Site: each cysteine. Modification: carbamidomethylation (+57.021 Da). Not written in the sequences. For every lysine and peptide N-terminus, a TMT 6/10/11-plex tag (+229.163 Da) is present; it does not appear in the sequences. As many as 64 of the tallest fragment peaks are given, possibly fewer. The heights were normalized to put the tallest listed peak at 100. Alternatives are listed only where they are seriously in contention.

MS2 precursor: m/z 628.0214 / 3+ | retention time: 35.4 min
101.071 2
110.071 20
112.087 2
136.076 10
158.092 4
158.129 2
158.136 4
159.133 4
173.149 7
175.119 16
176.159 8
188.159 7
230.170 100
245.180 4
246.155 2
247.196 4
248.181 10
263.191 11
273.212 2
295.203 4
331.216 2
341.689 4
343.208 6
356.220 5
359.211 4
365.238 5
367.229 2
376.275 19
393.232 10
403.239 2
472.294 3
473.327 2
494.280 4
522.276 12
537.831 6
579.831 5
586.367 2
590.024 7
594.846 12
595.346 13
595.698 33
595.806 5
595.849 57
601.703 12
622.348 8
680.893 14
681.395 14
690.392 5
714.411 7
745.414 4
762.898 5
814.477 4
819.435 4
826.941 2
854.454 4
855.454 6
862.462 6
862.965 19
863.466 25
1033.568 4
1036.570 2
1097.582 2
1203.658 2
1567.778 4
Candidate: YEPSKEGQEK
Est. probability: 98%
Mods: only the fixed ones | Molecular formula: C75[13C]12H139N16[15N]3O26 | Calculated monoisotopic mass: 1881.0452 Da | Precursor error: -1.5 ppm | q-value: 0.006 | Protein match: Inactive phospholipase C-like protein 2 (Plcl2, Q8K394) | Location: 389-398 | Taxon: Mus musculus
Fragment matches:
101.071 2 Q immonium
110.071 20 n/a
112.087 2 n/a
136.076 10 Y immonium
158.092 4 n/a
158.129 2 n/a
158.136 4 n/a
159.133 4 n/a
173.149 7 n/a
175.119 16 n/a
176.159 8 n/a
188.159 7 n/a
230.170 100 cleaved tag
245.180 4 n/a
246.155 2 n/a
247.196 4 n/a
248.181 10 n/a
263.191 11 n/a
273.212 2 n/a
295.203 4 n/a
331.216 2 n/a
341.689 4 n/a
343.208 6 n/a
356.220 5 n/a
359.211 4 n/a
365.238 5 a1
367.229 2 n/a
376.275 19 y1
393.232 10 b1
403.239 2 n/a
472.294 3 n/a
473.327 2 n/a
494.280 4 a2
522.276 12 b2
537.831 6 n/a
579.831 5 n/a
586.367 2 n/a
590.024 7 n/a
594.846 12 n/a
595.346 13 n/a
595.698 33 n/a
595.806 5 n/a
595.849 57 n/a
601.703 12 n/a
622.348 8 precursor-NH3^3
680.893 14 y8^2
681.395 14 y8^2 isotope
690.392 5 y4
714.411 7 n/a
745.414 4 y9^2
762.898 5 n/a
814.477 4 n/a
819.435 4 y5
826.941 2 n/a
854.454 4 n/a
855.454 6 n/a
862.462 6 n/a
862.965 19 n/a
863.466 25 n/a
1033.568 4 n/a
1036.570 2 n/a
1097.582 2 n/a
1203.658 2 n/a
1567.778 4 n/a

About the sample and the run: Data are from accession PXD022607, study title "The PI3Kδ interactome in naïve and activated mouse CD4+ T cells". The sample under study is from Mus musculus. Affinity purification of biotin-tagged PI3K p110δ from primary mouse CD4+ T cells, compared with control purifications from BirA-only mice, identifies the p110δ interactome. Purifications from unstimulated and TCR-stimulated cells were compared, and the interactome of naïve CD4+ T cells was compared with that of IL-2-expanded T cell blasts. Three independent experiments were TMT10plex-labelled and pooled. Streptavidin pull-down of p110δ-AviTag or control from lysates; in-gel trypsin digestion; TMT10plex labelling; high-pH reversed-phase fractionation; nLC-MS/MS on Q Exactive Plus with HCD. Experimental condition: material: CD4+ T cell blasts; extract: streptavidin affinity purification; mixed: p110δ-AviTag vs control pull-down, unstimulated vs TCR-stimulated. Protease: trypsin. Mass spectrometer Q Exactive Plus, fragmentation HCD.